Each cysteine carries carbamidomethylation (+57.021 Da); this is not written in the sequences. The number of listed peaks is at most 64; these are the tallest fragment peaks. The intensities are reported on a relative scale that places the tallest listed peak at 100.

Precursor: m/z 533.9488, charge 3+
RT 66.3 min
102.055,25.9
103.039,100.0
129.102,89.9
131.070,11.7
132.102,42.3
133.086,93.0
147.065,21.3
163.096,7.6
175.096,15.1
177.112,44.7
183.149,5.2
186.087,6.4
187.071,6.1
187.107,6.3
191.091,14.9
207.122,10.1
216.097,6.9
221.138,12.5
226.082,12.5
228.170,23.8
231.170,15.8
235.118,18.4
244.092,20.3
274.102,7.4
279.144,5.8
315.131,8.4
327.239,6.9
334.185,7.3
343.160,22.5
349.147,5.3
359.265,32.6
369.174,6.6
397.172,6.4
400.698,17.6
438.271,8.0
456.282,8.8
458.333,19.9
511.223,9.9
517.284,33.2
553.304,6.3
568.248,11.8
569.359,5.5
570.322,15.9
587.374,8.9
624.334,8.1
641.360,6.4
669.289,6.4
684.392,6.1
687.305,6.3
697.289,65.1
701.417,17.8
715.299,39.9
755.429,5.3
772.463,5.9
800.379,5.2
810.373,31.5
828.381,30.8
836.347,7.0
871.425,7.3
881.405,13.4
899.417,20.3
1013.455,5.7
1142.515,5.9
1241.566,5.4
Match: ENERGELANEVKVL
Estimated probability: 99%
Molecular formula: C67H114N20O25; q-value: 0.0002; Organism: Homo sapiens
Annotation:
102.055  a1+
132.102  y1+
186.087  int. AN
187.071  int. GE
216.097  a2+
226.082  b2-H2O+
228.170  int. VK
231.170  y2+
244.092  b2+
315.131  int. ANE
327.239  int. VKV
343.160  int. NEV
349.147  b6-H2O++
359.265  y3+
456.282  int. EVKV
458.333  y4+
511.223  b4-H2O+
568.248  b5-H2O+
569.359  y5-H2O+
587.374  y5+
684.392  y6-NH3+
687.305  a6+
697.289  b6-H2O+
701.417  y6+
715.299  b6+
755.429  y7-NH3+
772.463  y7+
810.373  b7-H2O+
828.381  b7+
871.425  a8+
881.405  b8-H2O+
899.417  b8+
1013.455  b9+
1142.515  b10+
1241.566  b11+

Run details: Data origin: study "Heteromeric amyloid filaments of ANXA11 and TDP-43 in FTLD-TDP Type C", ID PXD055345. Organism of origin: Homo sapiens. Digestion: chymotrypsin. Run on Q Exactive Plus, fragmented with HCD.